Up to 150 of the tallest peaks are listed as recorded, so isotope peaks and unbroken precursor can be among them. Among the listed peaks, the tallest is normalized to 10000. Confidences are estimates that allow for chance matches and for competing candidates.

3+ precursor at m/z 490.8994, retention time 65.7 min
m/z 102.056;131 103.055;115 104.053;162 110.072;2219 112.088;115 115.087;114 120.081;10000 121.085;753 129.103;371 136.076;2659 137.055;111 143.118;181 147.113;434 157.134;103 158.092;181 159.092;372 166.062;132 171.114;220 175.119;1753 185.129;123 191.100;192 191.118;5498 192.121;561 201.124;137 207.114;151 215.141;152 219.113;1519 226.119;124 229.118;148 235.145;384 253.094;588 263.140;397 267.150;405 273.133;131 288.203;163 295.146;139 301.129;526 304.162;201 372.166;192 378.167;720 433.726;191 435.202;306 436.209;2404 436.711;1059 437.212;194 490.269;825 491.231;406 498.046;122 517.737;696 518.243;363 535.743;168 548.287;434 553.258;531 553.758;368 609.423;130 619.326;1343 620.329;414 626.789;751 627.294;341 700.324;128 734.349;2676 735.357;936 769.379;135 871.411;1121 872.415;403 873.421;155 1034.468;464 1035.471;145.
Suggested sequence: AFFAYHDALMER - confident, 99%
Molecular formula: C68H95N17O18S
Cleavages seen: 11 of 11
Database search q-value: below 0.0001
Interpreted peaks: 120.081 (immonium F) | 191.118 (a2) | 734.349 (y6) | 136.076 (immonium Y) | 436.209 (y7^2+) | 110.072 (immonium H) | 175.119 (y1) | 219.113 (b2) | 619.326 (y5) | 871.411 (y7) | 436.711 (y7^2+ 13C) | 735.357 (y6 13C) | 121.085 (immonium F 13C) | 626.789 (y10^2+) | 517.737 (y8^2+) | 253.094 (HD internal) | 192.121 (a2 13C) | 553.258 (y9^2+) | 301.129 (YH internal) | 1034.468 (y8) | 548.287 (y4) | 620.329 (y5 13C) | 267.150 (FF-CO internal) | 872.415 (y7 13C) | 553.758 (y9^2+ 13C) | 518.243 (y8^2+ 13C) | 627.294 (y10^2+ 13C) | 435.202 (y3) | 304.162 (y2) | 437.212 (HDAL internal) | 372.166 (AYH internal) | 158.092 (y1-NH3) | 104.053 (immonium M) | 873.421 (y7 13C2) | 1035.471 (y8 13C) | 295.146 (FF internal) | 273.133 (YH-CO internal) | 102.056 (immonium E) | 700.324 (y11^2+) | 185.129 (AL internal) | 112.088 (immonium R-NH3) | 157.134 (AL-CO internal)

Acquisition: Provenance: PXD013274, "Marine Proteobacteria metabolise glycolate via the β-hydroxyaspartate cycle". Material from Paracoccus denitrificans PD1222 was analysed. Digestion: trypsin. The instrument used was Q Exactive.